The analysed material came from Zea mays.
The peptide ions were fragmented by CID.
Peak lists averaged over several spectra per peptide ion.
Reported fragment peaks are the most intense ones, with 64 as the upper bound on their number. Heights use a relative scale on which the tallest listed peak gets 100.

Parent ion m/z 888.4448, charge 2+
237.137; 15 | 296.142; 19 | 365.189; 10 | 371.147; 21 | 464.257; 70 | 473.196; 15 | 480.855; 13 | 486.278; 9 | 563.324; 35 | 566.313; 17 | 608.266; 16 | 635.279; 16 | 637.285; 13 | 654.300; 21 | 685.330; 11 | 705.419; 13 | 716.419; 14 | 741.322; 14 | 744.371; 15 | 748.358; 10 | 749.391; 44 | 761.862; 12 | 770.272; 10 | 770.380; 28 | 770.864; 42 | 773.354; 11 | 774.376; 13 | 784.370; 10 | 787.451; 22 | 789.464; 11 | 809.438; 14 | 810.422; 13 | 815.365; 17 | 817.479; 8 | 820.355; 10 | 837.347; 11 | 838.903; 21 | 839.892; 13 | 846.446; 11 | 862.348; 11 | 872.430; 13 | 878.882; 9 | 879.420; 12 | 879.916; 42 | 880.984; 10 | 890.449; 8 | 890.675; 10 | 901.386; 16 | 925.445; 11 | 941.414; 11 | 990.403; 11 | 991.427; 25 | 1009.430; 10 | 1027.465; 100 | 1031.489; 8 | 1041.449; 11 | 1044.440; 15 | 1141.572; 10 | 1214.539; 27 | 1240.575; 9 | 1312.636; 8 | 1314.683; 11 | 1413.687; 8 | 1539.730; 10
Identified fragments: {"y6": 635.279, "y10": 1027.465, "y12 +VW": 1312.636, "y14 +QV": 1539.730, "y14++": 770.380, "y15++ +H": 838.903, "b2 +VH": 237.137, "b3 +Q": 365.189, "b4 +V": 464.257, "b5 +V": 563.324, "b6 +W": 749.391, "b7 +P": 846.446, "b10 +GTH": 1141.572, "b15++": 815.365, "y10-H2O": 1009.430, "y14-NH3++": 761.862, "precursor-H2O++": 879.420, "precursor-NH3++": 879.916}
Peptide candidates: {"VHQVVWPGTHDSATNK": 0.99}
Modifications: none
Backbone bonds with an ion: 9 of 15